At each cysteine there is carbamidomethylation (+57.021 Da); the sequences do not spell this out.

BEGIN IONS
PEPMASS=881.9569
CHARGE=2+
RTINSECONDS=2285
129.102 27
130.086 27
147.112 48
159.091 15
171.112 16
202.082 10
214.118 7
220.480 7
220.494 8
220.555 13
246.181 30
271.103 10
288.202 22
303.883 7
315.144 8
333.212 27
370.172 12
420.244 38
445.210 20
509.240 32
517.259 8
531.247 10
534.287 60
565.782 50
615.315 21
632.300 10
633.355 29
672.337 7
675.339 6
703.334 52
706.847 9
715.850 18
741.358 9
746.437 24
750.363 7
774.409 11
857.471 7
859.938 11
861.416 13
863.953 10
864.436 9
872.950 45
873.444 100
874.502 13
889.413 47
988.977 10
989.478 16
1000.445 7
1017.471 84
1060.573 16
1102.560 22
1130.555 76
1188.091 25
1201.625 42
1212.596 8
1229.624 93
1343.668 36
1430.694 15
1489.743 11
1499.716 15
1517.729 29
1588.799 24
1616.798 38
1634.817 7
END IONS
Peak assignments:
ion	m/z
y1	147.112
y2	246.181
y3	333.212
y4	420.244
y5	534.287
y6	633.355
y7	746.437
y8	874.502
y9	1060.573
b5	531.247
b6	632.300
b7	703.334
b8	889.413
b8++	445.210
b9	1017.471
b9++	509.240
b10	1130.555
b10++	565.782
b11	1229.624
b11++	615.315
b12	1343.668
b12++	672.337
b13	1430.694
b13++	715.850
b14	1517.729
b15	1616.798
y1-H2O	129.102
y1-NH3	130.086
y5-NH3	517.259
y8-NH3	857.471
y15-H2O	1588.799
b9-NH3	1000.445
b11-NH3	1212.596
b13-H2O++	706.847
b14-H2O	1499.716
b14-H2O++	750.363
a7	675.339
a8	861.416
a9	989.478
a10	1102.560
a11	1201.625
a14	1489.743
precursor-H2O++	872.950
precursor-NH3++	873.444
internal NS	202.082
internal VN	214.118
internal WQ	315.144
imm. W	159.091
Best match: RESGTTAWQLVNSSVK, probability 0.99
PTMs: none | Precursor mass error: -1.0 ppm | Cleavages seen: 11 of 15 | Source protein: Titin (TTN, Q8WZ42) | Position in protein: 29708-29723 | Organism: Homo sapiens | Residues whose order the peaks leave open: R1-T5

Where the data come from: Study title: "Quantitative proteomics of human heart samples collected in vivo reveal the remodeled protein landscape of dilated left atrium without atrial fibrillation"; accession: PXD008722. In terms of species, the sample is from Homo sapiens. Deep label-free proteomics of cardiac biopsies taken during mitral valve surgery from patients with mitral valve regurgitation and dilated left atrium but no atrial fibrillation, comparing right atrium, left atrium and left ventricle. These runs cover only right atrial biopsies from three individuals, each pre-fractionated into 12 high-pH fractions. Recorded for this sample: material: right atrium biopsy; clinical group: mitral valve regurgitation; fraction: 12. Enzymatic digestion was performed using trypsin. The mass spectrometer used was Q Exactive, with HCD as the fragmentation method.